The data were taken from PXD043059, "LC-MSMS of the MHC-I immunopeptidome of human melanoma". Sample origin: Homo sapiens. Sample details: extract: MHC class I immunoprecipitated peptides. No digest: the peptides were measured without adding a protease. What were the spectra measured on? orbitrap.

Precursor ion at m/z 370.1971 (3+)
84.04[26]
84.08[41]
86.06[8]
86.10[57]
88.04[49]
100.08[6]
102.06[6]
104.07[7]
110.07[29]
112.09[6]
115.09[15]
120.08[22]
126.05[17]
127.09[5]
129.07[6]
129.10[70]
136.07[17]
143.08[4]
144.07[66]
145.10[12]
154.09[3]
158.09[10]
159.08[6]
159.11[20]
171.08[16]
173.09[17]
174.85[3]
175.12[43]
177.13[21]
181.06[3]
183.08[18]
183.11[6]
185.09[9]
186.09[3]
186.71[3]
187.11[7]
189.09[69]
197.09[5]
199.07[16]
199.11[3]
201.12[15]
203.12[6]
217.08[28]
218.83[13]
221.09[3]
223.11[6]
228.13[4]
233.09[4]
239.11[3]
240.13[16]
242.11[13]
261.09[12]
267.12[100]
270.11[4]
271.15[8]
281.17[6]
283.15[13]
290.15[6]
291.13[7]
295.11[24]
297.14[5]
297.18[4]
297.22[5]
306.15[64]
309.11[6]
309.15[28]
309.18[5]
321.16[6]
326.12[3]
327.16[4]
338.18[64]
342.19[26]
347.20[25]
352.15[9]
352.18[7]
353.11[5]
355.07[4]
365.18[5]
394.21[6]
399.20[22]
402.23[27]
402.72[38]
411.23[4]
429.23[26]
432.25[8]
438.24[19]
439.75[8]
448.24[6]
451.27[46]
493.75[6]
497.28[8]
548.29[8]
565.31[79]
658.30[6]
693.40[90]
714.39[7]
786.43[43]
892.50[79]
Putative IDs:
* DTAQKNLYR (confidence 0.99)
Modified residues: none | Chemical formula: C47H77N15O16 | Monoisotopic mass: 1107.5673 Da | Precursor mass error: +2.0 ppm | Explained intensity: 46% | Bond coverage: 8 of 8 | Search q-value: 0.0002 | Residues whose order the peaks leave open: none
Ions assigned:
ion	m/z
y5	693.40
y4	565.31
y7	892.50
a2	189.09
y2	338.18
imm. L/I	86.10
a1	88.04
y3	451.27
y1	175.12
imm. K-NH3	84.08
y6-NH3(2+)	402.72
b2	217.08
imm. Q-NH3	84.04
y5(2+)	347.20
y7-NH3(2+)	438.24
internal-TA	173.09
imm. Y	136.07
b2-H2O	199.07
internal-TA-CO	145.10
y1-NH3	158.09
y8(2+)	497.28
y2-NH3	321.16
imm. R-NH3	112.09
y6(2+)	411.23
b3-H2O	270.11
internal-NL	228.13